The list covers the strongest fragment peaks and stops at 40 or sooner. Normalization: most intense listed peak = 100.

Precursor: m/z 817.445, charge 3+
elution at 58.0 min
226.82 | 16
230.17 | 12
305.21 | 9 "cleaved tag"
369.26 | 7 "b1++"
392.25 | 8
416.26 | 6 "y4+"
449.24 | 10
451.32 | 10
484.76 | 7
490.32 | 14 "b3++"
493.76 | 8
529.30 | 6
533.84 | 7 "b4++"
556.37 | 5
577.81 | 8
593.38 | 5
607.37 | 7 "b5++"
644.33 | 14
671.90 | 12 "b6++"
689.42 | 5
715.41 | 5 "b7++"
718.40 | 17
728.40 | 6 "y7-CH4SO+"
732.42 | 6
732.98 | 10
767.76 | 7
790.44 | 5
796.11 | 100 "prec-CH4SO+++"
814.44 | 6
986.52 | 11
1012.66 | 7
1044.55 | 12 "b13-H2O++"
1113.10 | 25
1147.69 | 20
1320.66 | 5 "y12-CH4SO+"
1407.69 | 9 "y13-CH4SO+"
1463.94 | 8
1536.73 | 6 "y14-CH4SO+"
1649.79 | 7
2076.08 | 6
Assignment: (tmtpro)-K(tmtpro)LESFESTQTQM(ox)AGLR (90%)
Calculated mass: 2449.3132 Da; Cleavages seen: 7 of 15; Source protein: Putative inactivated Zn-dependent peptidase, PMBA ortholog (pmbA, Q6MPA0); Precursor neutral mass: 2449.313 Da
Likely co-fragmented peptide: (tmtpro)-SHDGLTAPAIAVEK(tmtpro)K(tmtpro) (3+), giving y1+ 451.32, b2+ 529.30, b3+ 644.33, b5+ 814.44, b7+ 986.52, y3+ 1012.66, y8+ 1463.94

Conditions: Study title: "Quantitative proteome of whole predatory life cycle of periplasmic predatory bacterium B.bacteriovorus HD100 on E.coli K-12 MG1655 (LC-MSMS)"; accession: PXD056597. The sample was obtained from Bdellovibrio bacteriovorus HD100. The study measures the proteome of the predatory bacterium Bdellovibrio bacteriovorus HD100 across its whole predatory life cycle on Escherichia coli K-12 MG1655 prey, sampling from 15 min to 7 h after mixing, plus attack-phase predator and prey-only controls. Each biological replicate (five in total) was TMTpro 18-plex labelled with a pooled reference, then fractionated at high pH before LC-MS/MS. Sample conditions: strain: HD100 and K-12 MG1655; material: cell pellet; genotype: wild type; medium: Ca/HEPES buffer. The proteins underwent trypsin digestion. Instrument of acquisition: Orbitrap Fusion Lumos.